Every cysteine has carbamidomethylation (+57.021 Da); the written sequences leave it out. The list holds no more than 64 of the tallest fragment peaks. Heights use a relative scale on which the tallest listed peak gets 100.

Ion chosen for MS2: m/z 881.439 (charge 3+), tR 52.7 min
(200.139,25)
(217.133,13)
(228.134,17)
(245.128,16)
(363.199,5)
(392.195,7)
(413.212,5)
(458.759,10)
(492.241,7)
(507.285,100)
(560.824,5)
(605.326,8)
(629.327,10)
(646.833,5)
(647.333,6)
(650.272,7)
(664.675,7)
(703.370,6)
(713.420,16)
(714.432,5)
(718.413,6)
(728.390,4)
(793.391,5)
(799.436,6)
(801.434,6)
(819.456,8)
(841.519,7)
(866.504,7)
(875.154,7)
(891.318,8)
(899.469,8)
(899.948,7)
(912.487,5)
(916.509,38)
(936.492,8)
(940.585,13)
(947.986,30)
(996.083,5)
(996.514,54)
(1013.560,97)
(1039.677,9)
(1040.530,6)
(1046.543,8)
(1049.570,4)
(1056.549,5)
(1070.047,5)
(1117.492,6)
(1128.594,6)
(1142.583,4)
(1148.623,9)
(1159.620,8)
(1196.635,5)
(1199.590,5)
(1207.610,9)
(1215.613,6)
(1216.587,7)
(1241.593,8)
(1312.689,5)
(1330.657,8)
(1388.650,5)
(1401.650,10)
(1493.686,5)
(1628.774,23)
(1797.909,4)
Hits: {"NLGQVLLHCLYDSDPPTLLETSR selected as M+1": "90%"}
Modified residues: only the fixed ones
Chemical formula: C115H185N31O38S
Monoisotopic mass: 2640.3218 Da
Matched intensity: 50%
Assigned peaks:
* 200.14 = a2
* 228.13 = b2
* 363.20 = y3
* 413.21 = b4
* 458.76 = y8(2+)
* 492.24 = y4
* 507.29 = y9(2+)
* 605.33 = y5
* 718.41 = y6
* 819.46 = y7
* 916.51 = y8
* 1013.56 = y9
* 1128.59 = y10
* 1148.62 = b10
* 1207.61 = y21(2+)
* 1215.61 = y11
* 1330.66 = y12
* 1628.77 = b14

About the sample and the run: Source species: Homo sapiens. Proteins were subjected to digestion with trypsin. Fragmentation mode: HCD.